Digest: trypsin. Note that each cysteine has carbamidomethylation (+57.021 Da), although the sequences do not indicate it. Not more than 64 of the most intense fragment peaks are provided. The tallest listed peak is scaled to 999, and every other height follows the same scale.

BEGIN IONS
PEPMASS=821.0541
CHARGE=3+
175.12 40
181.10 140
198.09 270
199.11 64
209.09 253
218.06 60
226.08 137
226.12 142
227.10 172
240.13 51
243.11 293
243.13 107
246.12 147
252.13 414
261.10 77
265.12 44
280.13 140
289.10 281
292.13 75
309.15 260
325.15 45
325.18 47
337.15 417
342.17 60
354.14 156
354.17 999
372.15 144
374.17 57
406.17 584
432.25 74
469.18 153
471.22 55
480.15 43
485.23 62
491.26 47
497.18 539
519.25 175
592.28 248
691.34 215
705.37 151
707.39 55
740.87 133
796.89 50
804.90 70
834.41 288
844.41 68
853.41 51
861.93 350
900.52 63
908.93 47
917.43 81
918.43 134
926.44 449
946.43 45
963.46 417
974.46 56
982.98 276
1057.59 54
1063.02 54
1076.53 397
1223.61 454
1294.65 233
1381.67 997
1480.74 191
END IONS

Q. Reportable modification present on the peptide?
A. Yes, the peptide carries cyclisation to pyroglutamate on the N-terminus.

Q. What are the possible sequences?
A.
1) [-17.0265]-QPAGCLENQVSAFLEEICREK, 0.99

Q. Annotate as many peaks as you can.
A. 181.10 (a(2)), 209.09 (b(2)), 218.06 (internal GC), 226.12 (internal PAG), 243.11 (internal NQ), 243.13 (internal LE), 252.13 (a(3)), 280.13 (b(3)), 289.10 (internal AGC), 309.15 (a(4)), 337.15 (b(4)), 342.17 (internal NQV), 354.14 (internal ENQ-H2O), 372.15 (internal ENQ), 432.25 (y(3)), 469.18 (a(5)), 480.15 (b(5)-NH3), 485.23 (internal LENQ), 497.18 (b(5)), 592.28 (y(4)), 691.34 (y(11)^2+), 705.37 (y(5)), 740.87 (y(12)^2+), 804.90 (y(13)^2+), 834.41 (y(6)), 853.41 (y(14)-NH3^2+), 861.93 (y(14)^2+), 917.43 (y(15)-H2O^2+), 926.44 (y(15)^2+), 946.43 (y(7)-NH3), 963.46 (y(7)), 974.46 (y(16)-NH3^2+), 982.98 (y(16)^2+), 1076.53 (y(8)), 1223.61 (y(9)), 1294.65 (y(10)), 1381.67 (y(11)), 1480.74 (y(12))

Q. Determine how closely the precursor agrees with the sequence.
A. The calculated m/z equals 821.0544; accordingly, the error equals -0.4 ppm.

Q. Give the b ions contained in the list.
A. b2, b3, b4 and b5.